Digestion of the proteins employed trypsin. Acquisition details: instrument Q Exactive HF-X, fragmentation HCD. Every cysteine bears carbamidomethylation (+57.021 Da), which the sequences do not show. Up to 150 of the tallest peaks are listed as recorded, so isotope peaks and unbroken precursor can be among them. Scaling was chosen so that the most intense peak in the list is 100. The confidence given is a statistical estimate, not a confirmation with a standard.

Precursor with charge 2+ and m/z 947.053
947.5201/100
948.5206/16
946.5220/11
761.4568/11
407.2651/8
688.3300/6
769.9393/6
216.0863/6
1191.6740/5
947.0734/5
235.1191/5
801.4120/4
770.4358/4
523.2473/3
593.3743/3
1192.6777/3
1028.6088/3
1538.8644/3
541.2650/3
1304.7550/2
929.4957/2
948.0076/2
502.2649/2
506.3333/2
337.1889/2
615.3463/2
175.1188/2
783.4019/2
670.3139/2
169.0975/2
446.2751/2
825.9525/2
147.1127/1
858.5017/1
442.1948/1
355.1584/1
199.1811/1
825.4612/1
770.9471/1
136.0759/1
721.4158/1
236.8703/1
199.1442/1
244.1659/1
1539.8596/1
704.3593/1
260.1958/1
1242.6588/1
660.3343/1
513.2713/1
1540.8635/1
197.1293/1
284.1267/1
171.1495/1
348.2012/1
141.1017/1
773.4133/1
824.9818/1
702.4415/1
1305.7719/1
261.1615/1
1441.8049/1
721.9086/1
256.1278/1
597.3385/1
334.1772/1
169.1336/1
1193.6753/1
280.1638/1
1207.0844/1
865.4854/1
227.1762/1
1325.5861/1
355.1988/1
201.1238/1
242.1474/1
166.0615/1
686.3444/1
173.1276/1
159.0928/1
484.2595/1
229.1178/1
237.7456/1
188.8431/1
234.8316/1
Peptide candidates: unassigned